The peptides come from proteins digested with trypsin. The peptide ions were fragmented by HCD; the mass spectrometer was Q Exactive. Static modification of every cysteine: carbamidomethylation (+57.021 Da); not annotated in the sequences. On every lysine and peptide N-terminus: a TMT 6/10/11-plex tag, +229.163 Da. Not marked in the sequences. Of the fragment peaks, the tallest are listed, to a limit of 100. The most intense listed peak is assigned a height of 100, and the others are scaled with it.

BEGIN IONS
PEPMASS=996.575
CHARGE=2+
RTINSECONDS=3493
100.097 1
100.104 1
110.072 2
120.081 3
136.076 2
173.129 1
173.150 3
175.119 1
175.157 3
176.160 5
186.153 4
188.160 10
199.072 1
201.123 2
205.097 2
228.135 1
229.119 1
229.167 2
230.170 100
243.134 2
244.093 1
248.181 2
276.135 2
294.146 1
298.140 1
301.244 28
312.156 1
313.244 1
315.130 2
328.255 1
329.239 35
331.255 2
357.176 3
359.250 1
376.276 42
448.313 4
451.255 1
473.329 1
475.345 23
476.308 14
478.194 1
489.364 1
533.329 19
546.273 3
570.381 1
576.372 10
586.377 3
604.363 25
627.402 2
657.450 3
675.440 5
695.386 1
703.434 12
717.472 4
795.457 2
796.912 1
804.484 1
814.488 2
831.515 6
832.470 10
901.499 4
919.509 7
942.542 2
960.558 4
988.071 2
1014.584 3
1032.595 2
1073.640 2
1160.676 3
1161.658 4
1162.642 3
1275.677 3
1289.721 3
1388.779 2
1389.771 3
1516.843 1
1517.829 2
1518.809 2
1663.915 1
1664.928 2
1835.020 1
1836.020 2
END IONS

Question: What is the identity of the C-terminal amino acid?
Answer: K, lysine.

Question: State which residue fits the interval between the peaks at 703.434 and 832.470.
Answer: Peak-to-peak difference 129.036; matches glutamate (E), residue mass 129.043.

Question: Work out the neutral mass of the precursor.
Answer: A neutral mass of 1991.135 Da follows from (m/z − 1.00728) × 2.

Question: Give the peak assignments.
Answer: imm F at 120.081, internal SL-CO at 173.129, internal SL at 201.123, internal FG at 205.097, internal NL at 228.135, internal VE at 229.119, cleaved tag at 230.170, internal LE at 243.134, internal EN at 244.093, internal FGA at 276.135, a1+ at 301.244, b1+ at 329.239, internal LEN at 357.176, y1-NH3+ at 359.250, y1+ at 376.276, a2+ at 448.313, y2+ at 475.345, b2+ at 476.308, b3+ at 533.329, a4+ at 576.372, y3-H2O+ at 586.377, b4+ at 604.363, a5+ at 675.440, b5+ at 703.434, y4+ at 717.472, a6+ at 804.484, y5-NH3+ at 814.488, y5+ at 831.515, b6+ at 832.470, b7-H2O+ at 901.499, b7+ at 919.509, y6-H2O+ at 942.542, y6+ at 960.558, precursor-NH3++ at 988.071, b8-H2O+ at 1014.584, b8+ at 1032.595, y7+ at 1073.640, y8+ at 1160.676, b10+ at 1275.677, y9+ at 1289.721, y12+ at 1516.843, y13+ at 1663.915, y13+ 13C at 1664.928

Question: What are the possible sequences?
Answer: VFGAVESLENLEVK
Est. probability: 0.99

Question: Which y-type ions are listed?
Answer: y1, y2, y4, y5, y6, y7, y8, y9, y12 and y13.

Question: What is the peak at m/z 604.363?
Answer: m/z 604.363: b4+, the first 4 residues (VFGA), charge 1+.